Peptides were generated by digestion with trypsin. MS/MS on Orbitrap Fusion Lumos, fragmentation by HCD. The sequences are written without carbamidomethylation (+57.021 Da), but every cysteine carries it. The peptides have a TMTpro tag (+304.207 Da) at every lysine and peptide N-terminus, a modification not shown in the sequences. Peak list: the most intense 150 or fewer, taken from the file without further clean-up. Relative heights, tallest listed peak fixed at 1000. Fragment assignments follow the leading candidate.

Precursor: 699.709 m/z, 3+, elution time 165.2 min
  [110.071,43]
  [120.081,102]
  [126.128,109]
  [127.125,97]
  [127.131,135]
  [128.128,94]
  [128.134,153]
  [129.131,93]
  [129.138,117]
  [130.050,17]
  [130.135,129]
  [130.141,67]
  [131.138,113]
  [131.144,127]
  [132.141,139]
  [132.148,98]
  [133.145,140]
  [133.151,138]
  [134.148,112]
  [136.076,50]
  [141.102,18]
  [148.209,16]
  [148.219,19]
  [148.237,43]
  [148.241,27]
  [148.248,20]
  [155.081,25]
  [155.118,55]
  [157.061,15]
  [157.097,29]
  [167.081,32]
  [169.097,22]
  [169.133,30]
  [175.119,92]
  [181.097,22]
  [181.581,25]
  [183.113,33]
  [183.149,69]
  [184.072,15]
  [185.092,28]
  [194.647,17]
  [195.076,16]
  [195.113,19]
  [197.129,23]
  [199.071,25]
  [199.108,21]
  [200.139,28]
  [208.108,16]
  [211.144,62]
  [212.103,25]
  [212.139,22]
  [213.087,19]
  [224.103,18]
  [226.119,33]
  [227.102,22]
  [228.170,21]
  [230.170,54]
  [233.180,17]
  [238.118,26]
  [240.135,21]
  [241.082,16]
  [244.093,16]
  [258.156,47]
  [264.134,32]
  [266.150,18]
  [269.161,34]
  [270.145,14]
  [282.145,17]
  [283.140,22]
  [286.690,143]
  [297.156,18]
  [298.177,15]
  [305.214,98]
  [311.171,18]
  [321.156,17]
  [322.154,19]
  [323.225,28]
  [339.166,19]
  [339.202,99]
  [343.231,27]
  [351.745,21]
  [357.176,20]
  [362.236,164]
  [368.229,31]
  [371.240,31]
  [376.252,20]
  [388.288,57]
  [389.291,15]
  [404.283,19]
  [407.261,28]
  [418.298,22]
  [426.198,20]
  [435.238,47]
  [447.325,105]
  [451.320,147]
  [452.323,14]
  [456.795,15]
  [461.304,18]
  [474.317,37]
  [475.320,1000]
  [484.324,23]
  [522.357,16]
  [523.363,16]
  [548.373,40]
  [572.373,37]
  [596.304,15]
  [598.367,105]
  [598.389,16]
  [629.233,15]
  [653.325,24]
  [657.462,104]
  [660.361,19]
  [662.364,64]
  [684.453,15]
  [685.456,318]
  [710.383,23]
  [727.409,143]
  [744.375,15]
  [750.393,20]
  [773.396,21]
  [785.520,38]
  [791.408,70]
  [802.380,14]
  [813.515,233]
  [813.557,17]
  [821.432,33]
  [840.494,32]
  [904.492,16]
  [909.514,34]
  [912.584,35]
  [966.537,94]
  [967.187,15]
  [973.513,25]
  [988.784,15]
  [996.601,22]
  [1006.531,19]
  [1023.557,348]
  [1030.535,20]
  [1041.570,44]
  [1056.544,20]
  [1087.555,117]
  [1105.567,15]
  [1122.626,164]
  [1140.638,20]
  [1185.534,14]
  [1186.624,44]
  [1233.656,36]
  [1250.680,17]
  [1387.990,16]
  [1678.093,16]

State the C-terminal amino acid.
Arginine (R).

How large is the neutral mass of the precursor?
2096.105 Da, the result of (m/z minus 1.00728) times 3.

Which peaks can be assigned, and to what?
reporter at 126.128, reporter at 127.125, reporter at 127.131, reporter at 128.128, reporter at 128.134, reporter at 129.131, reporter at 129.138, reporter at 130.135, reporter at 130.141, reporter at 131.138, reporter at 131.144, reporter at 132.141, reporter at 132.148, reporter at 133.145, reporter at 133.151, reporter at 134.148, int. VG at 157.097, y1 at 175.119, int. LP-CO at 183.149, int. LP at 211.144, int. EN at 244.093, y2-CH4SO at 258.156, y4-NH3^2+ at 266.150, tag ion at 305.214, y2 at 322.154, int. IEN-H2O at 339.166, int. PLQ at 339.202, int. IEN at 357.176, b1 at 362.236, y3-CH4SO at 371.240, y3 at 435.238, a2 at 447.325, b2 at 475.320, y4-CH4SO at 484.324, b3 at 572.373, y5-CH4SO at 598.367, a4 at 657.462, y5 at 662.364, b4 at 685.456, y6-CH4SO at 727.409, y6-H2O at 773.396, a5 at 785.520, y6 at 791.408, b5 at 813.515, y7-CH4SO at 840.494, y7 at 904.492, b6 at 912.584, y8-H3PO4 at 973.513, y9-H3PO4 at 1030.535, y10-H3PO4 at 1087.555, y10 at 1185.534, y11-H3PO4 at 1186.624

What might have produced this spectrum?
GLPLQVGGS(ph)IENLLM(ox)R
Confidence: very high

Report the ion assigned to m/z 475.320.
For m/z 475.320, the assignment is b2: the first 2 residues (GL), charge 1+.

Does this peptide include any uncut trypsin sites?
Count: 0.